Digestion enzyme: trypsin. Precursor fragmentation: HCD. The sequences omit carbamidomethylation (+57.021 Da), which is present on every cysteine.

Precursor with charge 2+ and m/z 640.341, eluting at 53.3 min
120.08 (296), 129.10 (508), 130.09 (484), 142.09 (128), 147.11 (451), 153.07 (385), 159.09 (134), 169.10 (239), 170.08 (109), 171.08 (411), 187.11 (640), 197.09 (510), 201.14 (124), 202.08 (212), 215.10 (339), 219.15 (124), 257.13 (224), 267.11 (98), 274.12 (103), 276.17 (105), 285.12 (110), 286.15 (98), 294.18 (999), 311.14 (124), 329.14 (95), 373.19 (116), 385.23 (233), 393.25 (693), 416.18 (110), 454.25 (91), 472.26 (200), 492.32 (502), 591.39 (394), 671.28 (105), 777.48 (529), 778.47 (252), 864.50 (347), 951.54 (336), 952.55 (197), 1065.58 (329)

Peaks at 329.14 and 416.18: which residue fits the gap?
It works out to 87.04, which fits serine (S) (residue mass 87.03).

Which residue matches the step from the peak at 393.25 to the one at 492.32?
gap=99.07; residue=valine (V); residue mass=99.07

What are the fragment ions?
147.11 y1 +K
294.18 y2 +F
393.25 y3 +V
492.32 y4 +V
591.39 y5 +V
777.48 y6 +W
864.50 y7 +S
951.54 y8 +S
1065.58 y9 +N
215.10 b2 +(ac)-AT
329.14 b3 +N
416.18 b4 +S
129.10 y1-H2O
130.09 y1-NH3
276.17 y2-H2O
197.09 b2-H2O
311.14 b3-H2O
671.28 b6-H2O
187.11 a2
202.08 internal NS
274.12 internal SW
286.15 internal WV
373.19 internal SWV
385.23 internal WVV
472.26 internal SWVV
120.08 imm(F)
159.09 imm(W)

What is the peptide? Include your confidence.
(ac)-ATNSSWVVVFK
Conf.: firm, 99%

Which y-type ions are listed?
y1, y2, y3, y4, y5, y6, y7, y8 and y9.

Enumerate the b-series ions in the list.
b2, b3 and b4.